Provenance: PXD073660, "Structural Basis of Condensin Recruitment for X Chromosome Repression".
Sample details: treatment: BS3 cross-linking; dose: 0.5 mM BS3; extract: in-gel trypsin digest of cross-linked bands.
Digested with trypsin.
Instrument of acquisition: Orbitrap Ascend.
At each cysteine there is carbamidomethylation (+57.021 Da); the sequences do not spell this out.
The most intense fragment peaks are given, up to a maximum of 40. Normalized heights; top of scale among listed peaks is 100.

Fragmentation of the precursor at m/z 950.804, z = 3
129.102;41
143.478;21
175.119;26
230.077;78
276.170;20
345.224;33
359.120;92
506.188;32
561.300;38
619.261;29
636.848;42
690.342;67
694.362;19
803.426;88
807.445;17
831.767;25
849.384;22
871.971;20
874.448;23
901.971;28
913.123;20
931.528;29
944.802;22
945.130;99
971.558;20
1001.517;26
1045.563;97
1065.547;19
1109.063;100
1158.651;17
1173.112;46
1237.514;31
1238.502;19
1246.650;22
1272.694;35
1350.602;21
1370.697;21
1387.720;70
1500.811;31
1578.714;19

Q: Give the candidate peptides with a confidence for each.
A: NDEFKSQCVELIDNINKIESEGLR - 99%

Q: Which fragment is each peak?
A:
- 175.119: y1
- 230.077: b2
- 276.170: internal FK
- 345.224: y3
- 359.120: b3
- 506.188: b4
- 561.300: y5
- 619.261: b10^2
- 636.848: y11^2
- 690.342: y6
- 694.362: y12^2
- 803.426: y7
- 807.445: y14^2
- 871.971: y15^2
- 874.448: y22^3
- 931.528: y8
- 944.802: parent-H2O^3
- 945.130: parent-NH3^3
- 1001.517: y17^2
- 1045.563: y9
- 1065.547: y18^2
- 1109.063: y19^2
- 1158.651: y10
- 1173.112: y20^2
- 1237.514: b10
- 1246.650: y21^2
- 1272.694: y11
- 1350.602: b11
- 1370.697: y12-NH3
- 1387.720: y12
- 1500.811: y13
- 1578.714: b13